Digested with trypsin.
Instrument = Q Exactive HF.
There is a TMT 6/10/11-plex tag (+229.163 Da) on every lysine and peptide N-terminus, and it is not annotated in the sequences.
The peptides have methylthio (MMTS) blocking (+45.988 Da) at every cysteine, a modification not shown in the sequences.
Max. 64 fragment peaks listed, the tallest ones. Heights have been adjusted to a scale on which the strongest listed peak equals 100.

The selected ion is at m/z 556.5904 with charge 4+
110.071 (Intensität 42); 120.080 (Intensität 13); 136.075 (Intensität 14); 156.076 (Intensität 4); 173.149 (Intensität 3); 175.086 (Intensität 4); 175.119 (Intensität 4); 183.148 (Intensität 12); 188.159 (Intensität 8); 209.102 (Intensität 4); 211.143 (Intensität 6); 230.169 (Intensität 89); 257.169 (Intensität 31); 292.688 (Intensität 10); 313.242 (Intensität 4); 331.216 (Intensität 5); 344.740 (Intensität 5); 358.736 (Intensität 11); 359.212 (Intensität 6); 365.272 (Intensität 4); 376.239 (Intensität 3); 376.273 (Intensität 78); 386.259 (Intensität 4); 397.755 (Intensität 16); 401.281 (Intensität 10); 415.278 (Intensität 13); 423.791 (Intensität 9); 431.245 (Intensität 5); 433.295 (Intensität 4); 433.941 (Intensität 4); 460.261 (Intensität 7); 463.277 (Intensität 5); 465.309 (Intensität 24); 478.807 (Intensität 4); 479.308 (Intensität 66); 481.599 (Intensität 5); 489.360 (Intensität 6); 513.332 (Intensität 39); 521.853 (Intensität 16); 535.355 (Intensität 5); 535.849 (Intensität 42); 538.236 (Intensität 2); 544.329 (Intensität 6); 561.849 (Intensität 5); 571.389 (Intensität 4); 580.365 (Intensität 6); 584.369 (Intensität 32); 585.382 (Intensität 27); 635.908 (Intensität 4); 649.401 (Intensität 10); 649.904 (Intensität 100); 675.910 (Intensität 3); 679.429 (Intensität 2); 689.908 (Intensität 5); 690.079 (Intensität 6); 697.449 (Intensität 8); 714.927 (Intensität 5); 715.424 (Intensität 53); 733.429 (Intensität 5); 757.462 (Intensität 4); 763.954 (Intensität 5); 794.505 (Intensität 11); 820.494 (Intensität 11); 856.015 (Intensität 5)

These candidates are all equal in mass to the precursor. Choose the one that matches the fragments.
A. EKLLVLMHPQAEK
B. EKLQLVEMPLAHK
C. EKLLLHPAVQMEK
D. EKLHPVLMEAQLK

Option B.

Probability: 99%
Peak labels: 649.904 = b7(2+), 230.169 = cleaved tag, 376.273 = y1, 479.308 = b4(2+), 715.424 = b8(2+), 110.071 = imm. H, 535.849 = b5(2+), 513.332 = y2, 584.369 = y3, 257.169 = y2(2+), 585.382 = b6(2+), 397.755 = y5(2+), 415.278 = b3(2+), 183.148 = PL-CO internal, 794.505 = y5, 358.736 = b2(2+), 820.494 = b10(2+), 292.688 = y3(2+), 697.449 = y4, 211.143 = PL internal, 359.212 = b1, 856.015 = b11(2+), 463.277 = y6(2+), 763.954 = b9(2+), 331.216 = a1, 209.102 = AH internal